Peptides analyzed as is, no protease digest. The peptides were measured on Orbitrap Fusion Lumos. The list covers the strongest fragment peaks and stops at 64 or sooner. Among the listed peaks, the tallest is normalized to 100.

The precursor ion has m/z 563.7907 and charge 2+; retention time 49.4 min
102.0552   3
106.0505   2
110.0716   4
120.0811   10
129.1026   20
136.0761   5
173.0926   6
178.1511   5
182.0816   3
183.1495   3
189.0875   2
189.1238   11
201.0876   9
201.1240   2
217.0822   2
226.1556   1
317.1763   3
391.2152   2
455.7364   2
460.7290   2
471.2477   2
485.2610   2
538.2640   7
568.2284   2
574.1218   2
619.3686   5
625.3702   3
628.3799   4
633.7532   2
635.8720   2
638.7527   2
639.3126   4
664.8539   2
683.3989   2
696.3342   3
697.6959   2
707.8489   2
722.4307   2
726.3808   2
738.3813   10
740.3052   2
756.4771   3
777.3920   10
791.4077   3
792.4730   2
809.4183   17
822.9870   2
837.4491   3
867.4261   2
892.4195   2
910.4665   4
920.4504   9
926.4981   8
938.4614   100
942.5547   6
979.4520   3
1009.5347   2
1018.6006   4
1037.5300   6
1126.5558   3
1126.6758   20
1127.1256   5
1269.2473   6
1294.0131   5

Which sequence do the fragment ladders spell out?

The 2+ precursor at m/z 563.7907 corresponds to a neutral mass of 1125.567 Da.

y series, read from the C-terminus, beginning at water plus a proton (19.018):
y2 189.1238: +170.1060 = maybe A + V, or G + L/I; order not shown
y? 726.3808: +537.2570 = residues not identified by this step
y? 926.4981: +200.1173 = maybe L/I + S, or T + V; order not shown
From: last y ion; to: whole peptide (MH+); difference: 200.08 = maybe A + E, or C + P; order not shown

Stepping through the b ions from the N-terminus, beginning from a proton (1.007):
b2 201.0876: +200.0803 = maybe A + E, or C + P; order not shown
b? 538.2640: +337.1764 = residues not identified by this step
b? 639.3126: +101.0486 = T
b? 696.3342: +57.0216 = G
b? 809.4183: +113.0841 = L/I
b? 938.4614: +129.0431 = E
b? 1037.5300: +99.0686 = V
From the last b ion to the whole peptide (MH+, less water): 71.03 = A

b 538.2640 plus y 726.3808 differs from the neutral mass plus two protons by 137.06 = H

The steps fix [200.0803 Da][200.1173 Da]HTGLEVA, where a mass stands for residues that they leave open. L is written for L/I.

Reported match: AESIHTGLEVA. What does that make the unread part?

200.0803 Da is AE, whose residues add up to 200.080.
200.1173 Da is SI, whose residues add up to 200.116.
Whole peptide: calculated 1125.567 Da, measured 1125.567.

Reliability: almost certain
Fragment assignments:
102.0552: immonium E
110.0716: immonium H
173.0926: a2
189.0875: int(ES-CO)
189.1238: y2
201.0876: b2
201.1240: int(SI)
217.0822: int(ES)
460.7290: b9-H2O(2+)
538.2640: b5
639.3126: b6
696.3342: b7
726.3808: y7
791.4077: b8-H2O
809.4183: b8
910.4665: a9
920.4504: b9-H2O
926.4981: y9
938.4614: b9
1009.5347: a10
1037.5300: b10